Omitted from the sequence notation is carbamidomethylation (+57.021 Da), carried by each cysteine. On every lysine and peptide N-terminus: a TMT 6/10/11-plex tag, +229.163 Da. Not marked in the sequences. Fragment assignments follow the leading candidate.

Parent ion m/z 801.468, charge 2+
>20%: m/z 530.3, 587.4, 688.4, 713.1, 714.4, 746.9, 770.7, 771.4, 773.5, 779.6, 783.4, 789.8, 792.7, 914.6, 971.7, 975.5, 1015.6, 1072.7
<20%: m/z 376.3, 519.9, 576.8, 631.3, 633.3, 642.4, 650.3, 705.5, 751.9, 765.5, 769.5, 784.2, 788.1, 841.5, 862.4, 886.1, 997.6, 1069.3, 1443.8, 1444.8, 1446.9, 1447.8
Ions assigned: 587.4 [y3], 688.4 [y4 or b5], 1015.6 [b8], 792.7 [parent-H2O++], 914.6 [y6 or b7], 783.4 [b6-H2O], 971.7 [y7], 1072.7 [y8], 530.3 [b3], 631.3 [b4], 376.3 [y1], 997.6 [b8-H2O]
Sequence: GNETGLITPNK (0.99)
Elemental formula: C64[13C]8H122N16[15N]2O22; Intensity explained: 47%; Bonds covered: 4 of 10; Neutral mass: 1600.921 Da

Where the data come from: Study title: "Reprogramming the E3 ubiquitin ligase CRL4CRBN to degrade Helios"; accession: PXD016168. Organism of origin: Homo sapiens. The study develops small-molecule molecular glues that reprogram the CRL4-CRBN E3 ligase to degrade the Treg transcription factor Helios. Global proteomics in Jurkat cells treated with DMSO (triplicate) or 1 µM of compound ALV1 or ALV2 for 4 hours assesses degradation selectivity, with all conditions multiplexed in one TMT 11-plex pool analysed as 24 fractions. Recorded for this sample: run type: fraction series; strain: Jurkat; material: cells; health: T-cell acute lymphoblastic leukemia cell line; time: 4 hours; tmt channels: vehicle (DMSO) x3, ALV1 1 µM, ALV2 1 µM; fraction: 10. enzyme=trypsin. MS instrument: Orbitrap Fusion Lumos | fragmentation: CID. Fragment m/z values are accurate only to about 0.5.